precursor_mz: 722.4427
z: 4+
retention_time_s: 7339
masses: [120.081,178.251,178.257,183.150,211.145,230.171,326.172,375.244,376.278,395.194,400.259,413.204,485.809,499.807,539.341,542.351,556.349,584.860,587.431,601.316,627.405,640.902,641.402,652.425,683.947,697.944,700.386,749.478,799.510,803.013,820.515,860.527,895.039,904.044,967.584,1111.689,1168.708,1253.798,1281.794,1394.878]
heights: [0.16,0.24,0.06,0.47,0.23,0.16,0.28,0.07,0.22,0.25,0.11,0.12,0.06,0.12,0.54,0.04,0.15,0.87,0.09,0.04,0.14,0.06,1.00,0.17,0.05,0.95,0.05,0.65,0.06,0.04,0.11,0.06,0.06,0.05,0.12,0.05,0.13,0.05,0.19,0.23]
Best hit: (tmt)-K(tmt)PDQAIGIIPIDSIFAPIYK(tmt)
Reliability: confident, 99%
Modifications: a TMT 6/10/11-plex tag on the N-terminus, a TMT 6/10/11-plex tag on K1 and a TMT 6/10/11-plex tag on K20; Molecular formula: C129[13C]12H227N26[15N]3O34; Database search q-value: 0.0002; Protein: DNA-directed RNA polymerase subunit alpha (rpoA, B8G1Z4); Measured neutral mass: 2885.742 Da; Residues the ladder does not order: P2-D3, Q4-A5, P10-I11
Peak annotations:
120.081 → imm. F
183.150 → internal IP-28
211.145 → internal IP
230.171 → tag ion
326.172 → internal PID
375.244 → y4^2+
376.278 → y1
400.259 → b3^2+
413.204 → internal PIDS
499.807 → b5^2+
539.341 → y2
556.349 → b6^2+
584.860 → b7^2+
587.431 → b1
641.402 → b8^2+
652.425 → y3
697.944 → b9^2+
749.478 → y4
799.510 → b3
803.013 → b11^2+
820.515 → y5
860.527 → b12^2+
895.039 → b13-18^2+
904.044 → b13^2+
967.584 → y6
1111.689 → b6
1168.708 → b7
1253.798 → a8
1281.794 → b8
1394.878 → b9

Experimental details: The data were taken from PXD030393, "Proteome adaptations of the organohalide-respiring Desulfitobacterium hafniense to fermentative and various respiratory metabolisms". Taxonomy: Desulfitobacterium hafniense DCB-2. The sample: strain: DCB-2; material: cells; extract: OFF-Gel peptide fraction; fraction: 02. Digestion of the proteins employed trypsin. MS/MS on Orbitrap Fusion Lumos, fragmentation by HCD.